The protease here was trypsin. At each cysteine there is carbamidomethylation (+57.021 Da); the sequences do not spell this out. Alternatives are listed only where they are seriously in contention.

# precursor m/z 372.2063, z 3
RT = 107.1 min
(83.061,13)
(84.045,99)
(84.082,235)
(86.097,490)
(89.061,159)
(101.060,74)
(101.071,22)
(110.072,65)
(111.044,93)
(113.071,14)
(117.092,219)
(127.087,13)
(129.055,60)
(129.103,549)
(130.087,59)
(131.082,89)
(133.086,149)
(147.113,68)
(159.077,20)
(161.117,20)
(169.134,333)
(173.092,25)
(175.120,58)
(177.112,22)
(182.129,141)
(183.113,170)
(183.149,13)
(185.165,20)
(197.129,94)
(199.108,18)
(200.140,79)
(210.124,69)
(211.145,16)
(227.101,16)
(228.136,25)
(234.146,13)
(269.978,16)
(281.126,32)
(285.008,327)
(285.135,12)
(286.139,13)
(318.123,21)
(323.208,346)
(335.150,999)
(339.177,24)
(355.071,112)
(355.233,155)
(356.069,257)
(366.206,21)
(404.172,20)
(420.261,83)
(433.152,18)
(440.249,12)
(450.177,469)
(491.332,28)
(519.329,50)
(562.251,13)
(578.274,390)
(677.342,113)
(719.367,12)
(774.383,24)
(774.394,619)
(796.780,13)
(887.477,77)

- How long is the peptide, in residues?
  Number of residues: 9.

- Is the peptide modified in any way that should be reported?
  Yes, report deamidation on N7.

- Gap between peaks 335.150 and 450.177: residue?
  The spacing of 115.027 matches asparagine (N) with deamidation, whose residue mass is 115.027.

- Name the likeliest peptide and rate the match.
  QVLPVKN[+0.9840]CR
Match probability: 99%
Competing matches: n/a

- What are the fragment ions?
  84.045 -> imm(Q-NH3); 84.082 -> imm(K-NH3); 86.097 -> imm(L/I); 101.071 -> a1; 169.134 -> PV-CO internal; 175.120 -> y1; 183.149 -> LP-CO internal; 197.129 -> PV internal; 200.140 -> a2; 210.124 -> b2-H2O; 211.145 -> LP internal; 228.136 -> b2; 281.126 -> y4-NH3++; 318.123 -> y2-NH3; 323.208 -> b3-H2O; 335.150 -> y2; 339.177 -> y5++; 366.206 -> parent-H2O+++; 420.261 -> b4-H2O; 433.152 -> y3-NH3; 440.249 -> PVKN[+0.9840] internal; 450.177 -> y3; 519.329 -> b5-H2O; 578.274 -> y4; 677.342 -> y5; 774.394 -> y6; 887.477 -> y7

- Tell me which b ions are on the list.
  b2.

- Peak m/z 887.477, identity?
  m/z 887.477 is due to y7, that is, the last 7 residues (LPVKNCR), charge 1+.

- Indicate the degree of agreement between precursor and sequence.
  That is an error of +0.5 ppm, since the calculated m/z is 372.2061.